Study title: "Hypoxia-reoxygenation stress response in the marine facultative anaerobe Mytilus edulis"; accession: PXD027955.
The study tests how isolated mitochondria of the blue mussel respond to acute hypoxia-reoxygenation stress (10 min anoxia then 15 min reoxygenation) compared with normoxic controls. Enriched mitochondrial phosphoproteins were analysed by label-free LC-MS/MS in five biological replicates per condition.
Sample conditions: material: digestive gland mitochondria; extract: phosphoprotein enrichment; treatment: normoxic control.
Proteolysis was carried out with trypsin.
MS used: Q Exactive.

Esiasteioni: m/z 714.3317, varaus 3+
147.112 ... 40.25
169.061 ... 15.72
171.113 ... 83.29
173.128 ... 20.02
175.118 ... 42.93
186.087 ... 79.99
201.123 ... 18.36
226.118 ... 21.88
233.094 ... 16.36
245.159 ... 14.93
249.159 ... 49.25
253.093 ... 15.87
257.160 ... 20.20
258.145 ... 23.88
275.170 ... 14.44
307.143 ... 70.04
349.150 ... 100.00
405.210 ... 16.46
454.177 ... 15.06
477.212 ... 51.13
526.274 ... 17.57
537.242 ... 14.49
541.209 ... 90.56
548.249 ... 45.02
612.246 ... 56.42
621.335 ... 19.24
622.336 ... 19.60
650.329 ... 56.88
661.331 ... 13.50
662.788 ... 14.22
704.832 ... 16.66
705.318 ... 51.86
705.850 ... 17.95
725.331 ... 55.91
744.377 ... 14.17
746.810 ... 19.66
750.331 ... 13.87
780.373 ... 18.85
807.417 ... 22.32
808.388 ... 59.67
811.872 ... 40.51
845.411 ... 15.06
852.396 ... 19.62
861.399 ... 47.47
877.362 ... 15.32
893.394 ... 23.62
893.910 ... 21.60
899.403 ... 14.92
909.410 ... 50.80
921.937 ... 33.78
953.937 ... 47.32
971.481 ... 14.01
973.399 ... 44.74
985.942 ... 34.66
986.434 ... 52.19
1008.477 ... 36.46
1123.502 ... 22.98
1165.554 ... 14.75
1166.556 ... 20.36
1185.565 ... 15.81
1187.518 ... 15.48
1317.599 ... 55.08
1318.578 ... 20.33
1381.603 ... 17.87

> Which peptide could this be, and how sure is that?
1. AVGQYIQGHDVTM[+15.9949]LASM[+15.9949]C[+57.0215]K (99%)

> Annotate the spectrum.
147.11 y(1); 171.11 b(2); 307.14 y(2); 349.15 internal GQY; 405.21 internal QYI; 454.18 y(3); 477.21 y(4)-CH4SO; 541.21 y(4); 548.25 y(5)-CH4SO; 612.25 y(5); 661.33 y(6)-CH4SO; 662.79 y(11) 2+; 725.33 y(6); 746.81 y(13)-NH3 2+; 811.87 y(14) 2+; 861.40 y(15)-CH4SO 2+; 893.39 y(15) 2+; 909.41 b(17)-NH3 2+; 953.94 y(17)-CH4SO 2+; 985.94 y(17) 2+; 1008.48 y(9)-CH4SO; 1123.50 y(10)-CH4SO; 1187.52 y(10); 1317.60 y(12)-CH4SO; 1381.60 y(12)

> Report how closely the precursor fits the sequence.
By calculation the m/z is 714.3323, which means an error of -0.9 ppm.

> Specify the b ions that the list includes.
b2.

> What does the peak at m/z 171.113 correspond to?
The m/z 171.113 peak is b(2), meaning the first 2 residues (AV), charge 1+.

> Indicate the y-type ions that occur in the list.
y1, y2, y3, y4, y5, y6, y10, y11, y12, y14, y15 and y17.